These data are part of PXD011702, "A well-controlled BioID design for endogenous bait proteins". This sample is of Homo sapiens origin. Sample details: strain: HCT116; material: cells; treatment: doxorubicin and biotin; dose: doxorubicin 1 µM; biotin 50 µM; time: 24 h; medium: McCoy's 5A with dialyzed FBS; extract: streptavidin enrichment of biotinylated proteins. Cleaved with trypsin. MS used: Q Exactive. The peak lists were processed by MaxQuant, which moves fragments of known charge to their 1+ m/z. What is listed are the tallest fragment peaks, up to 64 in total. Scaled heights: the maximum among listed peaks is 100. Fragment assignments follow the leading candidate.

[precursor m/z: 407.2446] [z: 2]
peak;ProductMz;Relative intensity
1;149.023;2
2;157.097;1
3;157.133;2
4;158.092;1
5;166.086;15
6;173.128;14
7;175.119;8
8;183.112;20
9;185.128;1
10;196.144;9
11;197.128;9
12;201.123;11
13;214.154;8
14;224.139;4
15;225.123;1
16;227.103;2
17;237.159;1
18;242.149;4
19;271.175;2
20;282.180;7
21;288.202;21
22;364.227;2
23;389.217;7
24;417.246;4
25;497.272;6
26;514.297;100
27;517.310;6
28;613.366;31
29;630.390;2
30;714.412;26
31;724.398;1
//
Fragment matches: 175.119 is y1, 288.202 is y2, 417.246 is y3, 514.297 is y4, 613.366 is y5, 714.412 is y6, 201.123 is b2, 158.092 is y1-NH3, 271.175 is y2-NH3, 497.272 is y4-NH3, 183.112 is b2-H2O, 282.180 is b3-H2O, 173.128 is a2, 197.128 is internal VP, 227.103 is internal PE
Peptide matches:
1. VTVPELR (confidence 0.99)
Mods: none
Molecular formula: C36H64N10O11
Theoretical neutral mass: 812.4756 Da
Share of listed intensity explained: 80%
Backbone bonds with an ion: 6 of 6
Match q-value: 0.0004
Source protein: NADPH:adrenodoxin oxidoreductase, mitochondrial (FDXR, P22570)
Taxon: Homo sapiens